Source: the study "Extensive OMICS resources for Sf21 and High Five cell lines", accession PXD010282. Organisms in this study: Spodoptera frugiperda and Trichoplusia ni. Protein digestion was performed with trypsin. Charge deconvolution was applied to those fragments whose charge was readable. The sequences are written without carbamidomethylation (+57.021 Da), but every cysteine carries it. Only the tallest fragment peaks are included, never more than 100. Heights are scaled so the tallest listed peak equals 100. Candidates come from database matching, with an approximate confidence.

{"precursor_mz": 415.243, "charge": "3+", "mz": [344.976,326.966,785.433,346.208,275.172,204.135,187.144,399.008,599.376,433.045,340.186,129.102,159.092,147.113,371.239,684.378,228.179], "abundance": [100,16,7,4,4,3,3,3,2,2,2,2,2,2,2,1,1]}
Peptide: TLRLWDLAAGK [60%]; else TIRLWDLAAGK [40%]
Leucine and isoleucine cannot be told apart here.
Observed mass: 1242.707 Da
Fragment assignments (best match): 129.10 [y1-H2O] | 147.11 [y1] | 159.09 [Imm-W] | 187.14 [a2] | 204.14 [y2] | 275.17 [y3] | 346.21 [y4] | 371.24 [b3] | 785.43 [b6]